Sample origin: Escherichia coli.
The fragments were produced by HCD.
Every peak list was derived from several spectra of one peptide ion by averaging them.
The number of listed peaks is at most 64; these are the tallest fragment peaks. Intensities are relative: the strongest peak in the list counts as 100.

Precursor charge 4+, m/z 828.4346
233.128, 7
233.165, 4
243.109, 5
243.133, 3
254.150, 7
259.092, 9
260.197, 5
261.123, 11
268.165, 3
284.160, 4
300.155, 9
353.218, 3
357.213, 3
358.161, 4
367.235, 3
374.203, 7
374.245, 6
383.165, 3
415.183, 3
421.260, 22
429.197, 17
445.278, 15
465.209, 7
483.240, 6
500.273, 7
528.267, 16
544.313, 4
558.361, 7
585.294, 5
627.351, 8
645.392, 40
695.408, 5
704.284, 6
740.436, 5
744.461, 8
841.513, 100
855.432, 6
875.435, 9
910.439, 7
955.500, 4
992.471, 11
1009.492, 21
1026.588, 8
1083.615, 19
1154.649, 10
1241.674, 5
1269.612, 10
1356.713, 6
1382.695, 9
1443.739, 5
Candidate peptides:
- GIEEVGPNNVPYIVATITSN(+0.98)SAGGQPVSLANLK (99%)
PTMs: deamidation on N20 | Formula: C145H236N38O50 | Cleavages seen: 18 of 32 | Source protein: Tryptophanase (tnaA, P0A853) | Residues: 179-211 | Protein's organism: Escherichia coli | Residues the ladder does not order: G1-E3, G6-V10, P11-Y12, V14-T18, G24-Q25, A30-N31, L32-K33
Interpreted peaks:
233.128,int(PY-CO)
243.109,int(GGQ)
243.133,int(IE)
254.150,int(VGP)
259.092,int(EE)
260.197,y2
261.123,int(PY)
284.160,int(PVS)
300.155,b3
357.213,y3-NH3
358.161,int(EEV)
374.203,int(PYI)
383.165,int(GPNN)
415.183,int(EEVG)
421.260,y8++
429.197,b4
445.278,y4
500.273,a5
528.267,b5
544.313,int(PYIVA)
558.361,y5
645.392,y6
744.461,y7
841.513,y8
992.471,b10-NH3
1009.492,b10
1026.588,y10
1083.615,y11
1154.649,y12
1241.674,y13
1269.612,b12
1356.713,y14
1382.695,b13
1443.739,y15